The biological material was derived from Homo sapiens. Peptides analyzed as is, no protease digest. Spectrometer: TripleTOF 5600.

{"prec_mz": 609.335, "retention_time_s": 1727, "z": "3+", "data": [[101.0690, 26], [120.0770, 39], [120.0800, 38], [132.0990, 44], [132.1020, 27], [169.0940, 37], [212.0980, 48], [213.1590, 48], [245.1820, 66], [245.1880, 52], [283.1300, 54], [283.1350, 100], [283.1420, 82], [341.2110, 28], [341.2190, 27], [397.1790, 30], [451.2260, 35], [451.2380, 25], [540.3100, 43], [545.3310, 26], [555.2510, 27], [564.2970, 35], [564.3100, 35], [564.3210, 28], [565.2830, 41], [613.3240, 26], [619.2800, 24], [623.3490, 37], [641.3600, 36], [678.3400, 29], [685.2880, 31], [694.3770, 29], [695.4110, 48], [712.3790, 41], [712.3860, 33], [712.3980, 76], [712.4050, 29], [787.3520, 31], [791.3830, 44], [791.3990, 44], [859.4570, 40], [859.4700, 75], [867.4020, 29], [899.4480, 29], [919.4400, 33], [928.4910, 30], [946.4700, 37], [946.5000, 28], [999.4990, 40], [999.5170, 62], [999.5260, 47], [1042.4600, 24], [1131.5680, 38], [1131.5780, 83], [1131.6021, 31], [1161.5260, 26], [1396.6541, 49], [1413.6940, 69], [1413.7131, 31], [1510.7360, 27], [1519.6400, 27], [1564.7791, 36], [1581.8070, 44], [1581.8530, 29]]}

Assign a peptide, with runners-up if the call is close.
VIQAQTAFSANPANPAIL [secure]

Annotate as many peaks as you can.
immonium F	120.0800
y1	132.1020
b2	213.1590
y2	245.1880
int. ANP	283.1420
b3	341.2190
b5	540.3100
b6-H2O	623.3490
b6	641.3600
y7	695.4110
b7	712.3980
b8	859.4700
b9-H2O	928.4910
b9	946.5000
b10-H2O	999.5260
b11	1131.5780
b14	1413.7131
b16-NH3	1564.7791
b16	1581.8070